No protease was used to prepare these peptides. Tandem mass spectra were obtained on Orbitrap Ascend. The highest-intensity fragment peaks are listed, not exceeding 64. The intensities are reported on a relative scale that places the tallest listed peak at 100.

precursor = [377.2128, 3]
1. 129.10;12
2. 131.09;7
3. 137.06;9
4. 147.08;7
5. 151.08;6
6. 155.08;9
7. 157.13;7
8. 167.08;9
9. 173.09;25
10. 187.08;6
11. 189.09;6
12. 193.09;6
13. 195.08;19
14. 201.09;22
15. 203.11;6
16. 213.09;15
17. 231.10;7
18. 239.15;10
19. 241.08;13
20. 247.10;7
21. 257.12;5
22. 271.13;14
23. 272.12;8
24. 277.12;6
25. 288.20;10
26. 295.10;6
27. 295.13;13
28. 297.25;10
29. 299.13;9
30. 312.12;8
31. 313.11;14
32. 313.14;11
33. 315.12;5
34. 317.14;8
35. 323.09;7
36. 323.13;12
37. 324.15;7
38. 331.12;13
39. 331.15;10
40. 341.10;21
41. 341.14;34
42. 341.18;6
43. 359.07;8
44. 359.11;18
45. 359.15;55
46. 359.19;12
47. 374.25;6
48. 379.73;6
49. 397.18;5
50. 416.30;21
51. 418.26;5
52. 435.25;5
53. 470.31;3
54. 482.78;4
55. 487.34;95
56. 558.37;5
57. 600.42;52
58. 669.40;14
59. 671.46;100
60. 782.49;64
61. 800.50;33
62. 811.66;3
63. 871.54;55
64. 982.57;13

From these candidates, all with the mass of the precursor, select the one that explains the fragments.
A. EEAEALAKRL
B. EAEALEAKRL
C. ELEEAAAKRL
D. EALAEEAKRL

A, that is, EEAEALAKRL. The b and y ion matches total 7 for A, 5 for B, 5 for C and 4 for D.

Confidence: secure
Fragment annotation: 671.46 is y(6), 487.34 is y(4), 782.49 is y(7)-H2O, 871.54 is y(8), 600.42 is y(5), 800.50 is y(7), 173.09 is internal EA-CO, 201.09 is internal EA, 416.30 is y(3), 241.08 is b(2)-H2O, 982.57 is y(9)-H2O, 288.20 is y(2), 272.12 is internal AEA, 312.12 is b(3)-H2O, 231.10 is a(2), 470.31 is y(4)-NH3